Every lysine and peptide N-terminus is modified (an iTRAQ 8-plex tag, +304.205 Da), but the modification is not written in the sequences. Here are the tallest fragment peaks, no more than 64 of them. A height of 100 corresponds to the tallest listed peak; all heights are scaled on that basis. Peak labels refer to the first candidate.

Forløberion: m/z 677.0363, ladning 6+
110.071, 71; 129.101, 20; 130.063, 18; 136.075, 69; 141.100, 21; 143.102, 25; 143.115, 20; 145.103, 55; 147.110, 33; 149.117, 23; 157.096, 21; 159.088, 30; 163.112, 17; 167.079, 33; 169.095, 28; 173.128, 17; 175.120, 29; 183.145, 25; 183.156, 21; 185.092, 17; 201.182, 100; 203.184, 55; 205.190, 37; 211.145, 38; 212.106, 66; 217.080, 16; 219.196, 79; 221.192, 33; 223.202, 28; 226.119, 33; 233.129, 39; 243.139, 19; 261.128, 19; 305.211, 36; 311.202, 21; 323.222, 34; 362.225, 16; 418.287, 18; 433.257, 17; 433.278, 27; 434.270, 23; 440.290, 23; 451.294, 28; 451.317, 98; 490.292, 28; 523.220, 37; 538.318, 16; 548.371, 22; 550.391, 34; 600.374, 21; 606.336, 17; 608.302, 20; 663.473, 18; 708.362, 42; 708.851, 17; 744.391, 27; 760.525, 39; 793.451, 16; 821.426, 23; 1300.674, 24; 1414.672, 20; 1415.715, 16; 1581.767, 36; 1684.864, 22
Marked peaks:
- y1, 451.317
- immonium H, 110.071
- immonium Y, 136.075
- b10^2, 708.362
- y4, 760.525
- int(PYFD), 523.220
- whole tag, 305.211
- b12-18, 1581.767
- y2, 550.391
- int(PAG), 226.119
- b2, 490.292
- b1, 433.278
- b9, 1300.674
- y3, 663.473
- b10, 1415.715
Proposed sequence: QGPPHINHDDPSLVPNVPYFDLPAGLMAPLVK
Match confidence: 0.90
Formula: C173[13C]14H290N46[15N]2O50S; Calculated monoisotopic mass: 4056.1757 Da; Error: -0.4 ppm; Order not fixed by the main ion series: P3-D9, P11-A28

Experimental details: This sample is of Felis catus origin. The sample: time: 7 days post-infection. The proteins were cleaved with trypsin. Instrument = TripleTOF 5600.